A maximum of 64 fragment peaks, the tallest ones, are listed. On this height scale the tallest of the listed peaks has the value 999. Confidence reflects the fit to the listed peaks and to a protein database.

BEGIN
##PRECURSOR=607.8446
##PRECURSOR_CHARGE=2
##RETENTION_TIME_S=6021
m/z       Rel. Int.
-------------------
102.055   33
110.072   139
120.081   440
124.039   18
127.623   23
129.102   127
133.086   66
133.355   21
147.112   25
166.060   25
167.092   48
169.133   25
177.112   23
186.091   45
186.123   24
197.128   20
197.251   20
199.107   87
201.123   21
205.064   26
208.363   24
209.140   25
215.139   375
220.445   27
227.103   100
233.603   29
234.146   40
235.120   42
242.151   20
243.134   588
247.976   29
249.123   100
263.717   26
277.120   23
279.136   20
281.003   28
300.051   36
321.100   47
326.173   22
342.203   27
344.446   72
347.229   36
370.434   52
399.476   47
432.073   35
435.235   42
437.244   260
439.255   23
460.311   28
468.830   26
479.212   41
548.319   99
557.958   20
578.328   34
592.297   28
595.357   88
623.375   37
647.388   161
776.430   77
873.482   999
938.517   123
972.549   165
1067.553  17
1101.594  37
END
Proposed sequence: IEVPEVLRPY (99%)
Formula: C57H91N13O16
Matched intensity: 60%
Protein: Serine--tRNA ligase (serS, P0A8L3)
Residues: 413-422
Observed mass: 1213.675 Da
Cleavage: one end was not made by the enzyme
Fragment assignments: Imm-E 102.055, VP-CO internal 169.133, VP internal 197.128, PE-CO internal 199.107, a2 215.139, PE internal 227.103, b2 243.134, y2 279.136, EVP internal 326.173, b3 342.203, y3 435.235, y7++ 437.244, b4 439.255, y4 548.319, PEVLR internal 595.357, y5 647.388, y6 776.430, y7 873.482, y8 972.549, y9 1101.594

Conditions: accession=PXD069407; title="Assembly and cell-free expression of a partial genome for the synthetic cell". Sample conditions: material: cell-free expression reaction (PURE system); time: 16 h at 37 °C; extract: tryptic digest. The digesting enzyme was trypsin. Acquisition was done on Q Exactive.